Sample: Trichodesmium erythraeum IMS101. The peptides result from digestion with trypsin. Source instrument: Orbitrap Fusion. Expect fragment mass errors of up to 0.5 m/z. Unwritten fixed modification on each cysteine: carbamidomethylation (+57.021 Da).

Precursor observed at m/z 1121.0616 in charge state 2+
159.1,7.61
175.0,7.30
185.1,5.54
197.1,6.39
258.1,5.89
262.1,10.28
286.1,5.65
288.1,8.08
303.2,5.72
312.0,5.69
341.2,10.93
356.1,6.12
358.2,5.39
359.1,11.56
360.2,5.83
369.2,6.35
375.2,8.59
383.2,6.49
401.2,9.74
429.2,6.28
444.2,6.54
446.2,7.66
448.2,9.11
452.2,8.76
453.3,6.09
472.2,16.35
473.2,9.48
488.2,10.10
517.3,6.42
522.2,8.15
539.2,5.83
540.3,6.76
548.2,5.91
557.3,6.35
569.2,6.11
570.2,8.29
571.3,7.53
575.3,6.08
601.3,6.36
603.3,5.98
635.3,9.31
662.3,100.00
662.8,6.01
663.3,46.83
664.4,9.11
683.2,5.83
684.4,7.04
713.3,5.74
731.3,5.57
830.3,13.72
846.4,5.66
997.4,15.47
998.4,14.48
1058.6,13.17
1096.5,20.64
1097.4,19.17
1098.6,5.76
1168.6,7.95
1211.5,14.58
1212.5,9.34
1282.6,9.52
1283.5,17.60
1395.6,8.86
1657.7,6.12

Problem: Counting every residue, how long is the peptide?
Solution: Residues: 21.

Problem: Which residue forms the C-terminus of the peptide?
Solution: That is arginine (R).

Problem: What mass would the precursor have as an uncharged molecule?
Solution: Neutral mass = 2 × (m/z − 1.00728) = 2240.109 Da.

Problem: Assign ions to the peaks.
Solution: 175.0 -> y1 | 197.1 -> b2-H2O | 286.1 -> y3-NH3 | 303.2 -> y3 | 312.0 -> b3-H2O | 383.2 -> b4-H2O | 401.2 -> b4 | 444.2 -> a5 | 448.2 -> y4-H2O | 472.2 -> b5 | 548.2 -> y5-NH3 | 557.3 -> a6 | 662.3 -> y6 | 846.4 -> b8 | 997.4 -> y9 | 1096.5 -> y10 | 1211.5 -> y11 | 1212.5 -> y11 M+1 | 1282.6 -> y12 | 1283.5 -> b13-H2O | 1395.6 -> y13

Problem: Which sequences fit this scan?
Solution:
#1 LTDAAINFLADVGYDPVYGAR: high, 99%

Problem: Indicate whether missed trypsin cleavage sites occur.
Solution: Zero missed sites.

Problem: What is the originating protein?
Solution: Chaperone protein ClpB (clpB, Q118T1), residues 799 to 819.

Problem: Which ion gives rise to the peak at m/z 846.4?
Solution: You are looking at b8 at m/z 846.4, which corresponds to the first 8 residues (LTDAAINF), charge 1+.

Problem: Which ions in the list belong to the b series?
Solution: b4, b5 and b8.